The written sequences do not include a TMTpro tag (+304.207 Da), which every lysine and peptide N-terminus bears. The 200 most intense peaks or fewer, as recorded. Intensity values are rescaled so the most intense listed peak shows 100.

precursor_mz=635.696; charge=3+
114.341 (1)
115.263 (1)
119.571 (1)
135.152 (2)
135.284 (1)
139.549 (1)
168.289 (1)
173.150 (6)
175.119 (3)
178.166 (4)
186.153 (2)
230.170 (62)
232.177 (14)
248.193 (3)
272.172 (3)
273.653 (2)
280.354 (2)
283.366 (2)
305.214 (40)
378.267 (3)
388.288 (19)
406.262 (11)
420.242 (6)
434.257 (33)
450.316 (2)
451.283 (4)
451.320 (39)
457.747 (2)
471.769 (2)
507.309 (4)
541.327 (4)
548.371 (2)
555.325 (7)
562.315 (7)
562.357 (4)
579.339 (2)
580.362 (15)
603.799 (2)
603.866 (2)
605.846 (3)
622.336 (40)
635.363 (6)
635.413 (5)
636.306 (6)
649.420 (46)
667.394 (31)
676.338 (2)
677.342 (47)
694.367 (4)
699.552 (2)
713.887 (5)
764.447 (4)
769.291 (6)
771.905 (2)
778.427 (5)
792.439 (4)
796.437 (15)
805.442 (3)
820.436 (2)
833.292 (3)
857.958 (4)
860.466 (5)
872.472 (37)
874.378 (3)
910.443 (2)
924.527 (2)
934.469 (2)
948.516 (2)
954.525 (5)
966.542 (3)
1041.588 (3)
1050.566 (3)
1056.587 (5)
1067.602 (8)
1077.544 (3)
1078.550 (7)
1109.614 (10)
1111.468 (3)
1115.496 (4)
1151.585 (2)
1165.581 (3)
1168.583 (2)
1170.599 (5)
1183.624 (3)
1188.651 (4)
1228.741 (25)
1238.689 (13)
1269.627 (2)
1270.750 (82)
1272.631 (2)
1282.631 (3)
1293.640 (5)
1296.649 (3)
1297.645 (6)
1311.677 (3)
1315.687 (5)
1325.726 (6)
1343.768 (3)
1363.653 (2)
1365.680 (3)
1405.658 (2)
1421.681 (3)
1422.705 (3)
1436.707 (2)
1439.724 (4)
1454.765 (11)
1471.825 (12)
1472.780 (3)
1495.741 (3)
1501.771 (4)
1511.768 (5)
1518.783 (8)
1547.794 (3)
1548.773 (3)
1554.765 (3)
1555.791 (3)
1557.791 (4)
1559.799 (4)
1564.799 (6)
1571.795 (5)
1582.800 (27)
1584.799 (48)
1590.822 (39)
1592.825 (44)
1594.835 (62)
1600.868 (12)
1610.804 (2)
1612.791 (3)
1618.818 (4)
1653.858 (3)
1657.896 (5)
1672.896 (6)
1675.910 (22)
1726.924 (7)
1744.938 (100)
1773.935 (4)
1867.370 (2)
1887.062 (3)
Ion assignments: 135.15 [reporter], 305.21 [tag ion], 406.26 [a1], 434.26 [b1], 451.32 [y1], 555.33 [b4(2+)], 562.32 [b2], 562.36 [y2-H2O], 580.36 [y2], 667.39 [y3], 677.34 [b3], 778.43 [y4-H2O], 796.44 [y4], 805.44 [internal-QDKE], 1228.74 [y5], 1238.69 [b5], 1325.73 [b6], 1343.77 [y6], 1454.77 [b7], 1471.83 [y7]
Putative peptide: EQDKESEK
Match confidence: firm, 99%
Alternative assignments: n/a
Modifications: only the fixed ones | Formula: C63[13C]21H140N14[15N]6O28 | Matched intensity: 24% | Cleavages seen: 7 of 7 | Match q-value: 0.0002 | Source protein: Vesicle transport protein SEC20 (Bnip1, Q6QD59) | Measured neutral mass: 1904.066 Da

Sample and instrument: The sample derives from Mus musculus. Sample conditions: strain: C57BL/6J; genotype: wild type; mixed in run: ages 6, 15, 24 and 30 months. Cleavage enzyme: trypsin. Instrument = Orbitrap Fusion Lumos.